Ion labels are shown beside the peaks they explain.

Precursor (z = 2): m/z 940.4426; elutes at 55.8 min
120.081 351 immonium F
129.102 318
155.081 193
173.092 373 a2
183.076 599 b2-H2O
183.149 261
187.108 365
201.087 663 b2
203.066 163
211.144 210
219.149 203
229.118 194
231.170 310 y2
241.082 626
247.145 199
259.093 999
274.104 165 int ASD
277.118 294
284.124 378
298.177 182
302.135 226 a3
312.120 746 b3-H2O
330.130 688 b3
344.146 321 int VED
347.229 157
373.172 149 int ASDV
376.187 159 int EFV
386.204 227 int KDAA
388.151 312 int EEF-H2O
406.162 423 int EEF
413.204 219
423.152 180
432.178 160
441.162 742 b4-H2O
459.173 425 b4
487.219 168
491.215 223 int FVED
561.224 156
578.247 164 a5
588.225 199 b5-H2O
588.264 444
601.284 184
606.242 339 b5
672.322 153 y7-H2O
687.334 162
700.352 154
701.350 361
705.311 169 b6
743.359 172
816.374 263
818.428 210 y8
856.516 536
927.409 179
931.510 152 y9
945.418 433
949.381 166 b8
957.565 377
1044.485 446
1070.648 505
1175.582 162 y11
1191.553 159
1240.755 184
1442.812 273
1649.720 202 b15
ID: EAEEFVEDIKDAASDVL
Certainty: firm
Competing matches: none found
Modified residues: none | Formula: C81H126N18O33 | Theoretical neutral mass: 1878.8735 Da | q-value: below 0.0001 | Order taken from the database: E1-A2, E7-D8, K10-D15, V16-L17

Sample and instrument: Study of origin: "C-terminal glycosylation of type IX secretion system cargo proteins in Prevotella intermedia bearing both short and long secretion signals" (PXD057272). The sample derives from Prevotella intermedia ATCC 25611 = DSM 20706. Conditions of this sample: strain: ATCC 25611; medium: brain-heart infusion and tryptic soy broth with hemin, vitamin K and cysteine; time: 24 h growth. Proteins were subjected to digestion with trypsin. Instrument used: Orbitrap Fusion Lumos.